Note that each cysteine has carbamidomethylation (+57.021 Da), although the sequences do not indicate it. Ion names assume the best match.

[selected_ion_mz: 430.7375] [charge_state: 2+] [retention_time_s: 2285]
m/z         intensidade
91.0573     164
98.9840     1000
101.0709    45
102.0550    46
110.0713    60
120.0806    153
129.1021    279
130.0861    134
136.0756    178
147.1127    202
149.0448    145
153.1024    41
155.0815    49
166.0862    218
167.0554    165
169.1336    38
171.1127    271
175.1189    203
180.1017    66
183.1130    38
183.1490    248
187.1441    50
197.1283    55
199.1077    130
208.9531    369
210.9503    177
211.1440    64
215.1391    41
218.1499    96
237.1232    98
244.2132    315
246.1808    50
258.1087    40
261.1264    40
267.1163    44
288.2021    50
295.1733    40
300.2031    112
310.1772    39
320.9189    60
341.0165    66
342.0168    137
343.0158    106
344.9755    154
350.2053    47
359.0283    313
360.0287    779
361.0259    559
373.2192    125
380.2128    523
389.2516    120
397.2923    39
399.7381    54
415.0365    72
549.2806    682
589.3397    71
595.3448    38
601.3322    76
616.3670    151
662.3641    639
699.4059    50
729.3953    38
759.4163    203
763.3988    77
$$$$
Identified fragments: {"a2": 171.1127, "y1": 175.1189, "b2": 199.1077, "y2": 288.2021, "y6(2+)": 380.2128, "y3": 389.2516, "y4": 549.2806, "y5": 662.3641, "y6": 759.4163}
Rank 1: TPLCTLR
Posterior probability: 0.99
Molecular formula: C36H65N11O11S; Error: +2.2 ppm; Backbone bonds with an ion: 6 of 6; Residues whose order the peaks leave open: none

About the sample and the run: The origin of the sample is Entamoeba histolytica HM-1:IMSS. Conditions of this sample: strain: HM-1:IMSS; material: trophozoites; genotype: empty vector (pEhEx-HA mock); treatment: DSP crosslinking; medium: BIS medium; extract: anti-HA co-immunoprecipitation eluate. For digestion, trypsin was used. MS/MS acquired on Orbitrap Fusion Lumos.